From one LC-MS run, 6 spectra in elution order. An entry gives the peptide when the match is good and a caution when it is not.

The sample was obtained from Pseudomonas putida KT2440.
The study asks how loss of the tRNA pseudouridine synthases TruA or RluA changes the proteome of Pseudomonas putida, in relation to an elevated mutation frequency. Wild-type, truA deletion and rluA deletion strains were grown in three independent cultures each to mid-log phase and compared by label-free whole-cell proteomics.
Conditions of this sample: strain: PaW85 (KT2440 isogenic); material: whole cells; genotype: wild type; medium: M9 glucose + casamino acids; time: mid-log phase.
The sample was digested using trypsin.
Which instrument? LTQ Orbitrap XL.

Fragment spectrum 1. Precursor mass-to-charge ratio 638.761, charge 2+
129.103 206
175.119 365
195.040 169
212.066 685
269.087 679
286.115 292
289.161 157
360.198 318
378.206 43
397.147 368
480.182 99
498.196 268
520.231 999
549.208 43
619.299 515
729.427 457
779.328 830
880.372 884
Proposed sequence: N[Ammonia-loss]NGQTC[Carbamidomethyl]VC[Carbamidomethyl]ANR
Reliability: very weak, 35%
Competing matches: NN[Ammonia-loss]GQTC[Carbamidomethyl]VC[Carbamidomethyl]ANR, very weak, 35%
Too few site-determining ions to place the modification firmly.
Observed mass: 1275.507 Da
Ions assigned (best match):
175.119 y1
195.040 b2-NH3
212.066 b2
269.087 b3
289.161 y2
360.198 y3
397.147 b4
480.182 b5-H2O
498.196 b5
520.231 y4
619.299 y5
779.328 y6
880.372 y7

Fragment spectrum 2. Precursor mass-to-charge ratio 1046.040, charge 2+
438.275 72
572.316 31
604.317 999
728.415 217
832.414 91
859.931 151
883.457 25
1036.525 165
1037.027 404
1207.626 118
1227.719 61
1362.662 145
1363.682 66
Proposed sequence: LLAEGVNADGIHGDRPQATR via the M+1 peak
Reliability: weak, 60%
Observed mass: 2090.065 Da (M+1 peak)
Ions assigned:
572.316 y5
604.317 y11++
728.415 y6
832.414 y16++
883.457 b9
1036.525 p-H2O++
1037.027 p-NH3++
1207.626 y11
1362.662 b14

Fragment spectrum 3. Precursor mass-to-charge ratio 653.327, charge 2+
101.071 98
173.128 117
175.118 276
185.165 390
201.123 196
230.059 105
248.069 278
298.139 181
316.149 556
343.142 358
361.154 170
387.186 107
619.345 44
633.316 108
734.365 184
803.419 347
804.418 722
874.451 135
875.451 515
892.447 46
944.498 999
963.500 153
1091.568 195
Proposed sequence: C[Carbamidomethyl]SLPLTGAGC[Carbamidomethyl]IR via the M+1 peak
Reliability: strong, 90%
Matched intensity: 39% | Observed mass: 1304.639 Da (M+1 peak)
Ions assigned:
175.118 y1
230.059 b2-H2O
248.069 b2
343.142 b3-H2O
361.154 b3
633.316 y6
734.365 y7
944.498 y9

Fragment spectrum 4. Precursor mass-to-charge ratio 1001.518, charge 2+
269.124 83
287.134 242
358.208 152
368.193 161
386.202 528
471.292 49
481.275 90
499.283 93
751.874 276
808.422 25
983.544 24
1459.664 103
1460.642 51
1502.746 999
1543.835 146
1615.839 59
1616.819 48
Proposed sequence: GGTAVIPGLATKWDVSEDGK via the M+1 peak
Reliability: very weak, 30%
Competing matches: GGTAVIPGLATKWEVSDDGK via the M+1 peak, very weak, 25%
More than one peptide fits the precursor and some of the fragments.
Observed mass: 2001.021 Da (M+1 peak)
Ions assigned (best match):
269.124 b4-H2O
287.134 b4
358.208 a5
368.193 b5-H2O
386.202 b5
471.292 a6
481.275 b6-H2O
499.283 b6
751.874 y14++
808.422 y15++
1502.746 y14
1615.839 y15

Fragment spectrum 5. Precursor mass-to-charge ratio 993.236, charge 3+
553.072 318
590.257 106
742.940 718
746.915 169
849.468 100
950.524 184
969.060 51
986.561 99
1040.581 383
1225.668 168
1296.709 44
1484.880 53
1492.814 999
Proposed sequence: MRPLTLHTPKPLVPVAGQPLIEYHLR via the M+1 peak
Reliability: weak, 60%
Observed mass: 2976.686 Da (M+1 peak)
Ions assigned:
742.940 b13++
746.915 y13++
849.468 b7
950.524 b8
969.060 b18++
1040.581 y8
1225.668 y10
1296.709 y11
1484.880 b13
1492.814 y13

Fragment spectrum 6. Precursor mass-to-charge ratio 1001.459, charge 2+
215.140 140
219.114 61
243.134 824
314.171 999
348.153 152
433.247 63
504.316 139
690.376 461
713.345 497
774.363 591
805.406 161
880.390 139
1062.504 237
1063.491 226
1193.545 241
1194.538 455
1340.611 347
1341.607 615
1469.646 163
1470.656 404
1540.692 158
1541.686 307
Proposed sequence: LEAFAEFMEEN[Deamidated]GEKQTK
Reliability: very strong, 99%
Matched intensity: 69% | Observed mass: 2000.903 Da
Ions assigned:
215.140 a2
219.114 int(AF)
243.134 b2
314.171 b3
348.153 int(EAF)
504.316 y4
690.376 y6
805.406 y7
880.390 y15++
1063.491 y9
1194.538 y10
1341.607 y11
1470.656 y12
1541.686 y13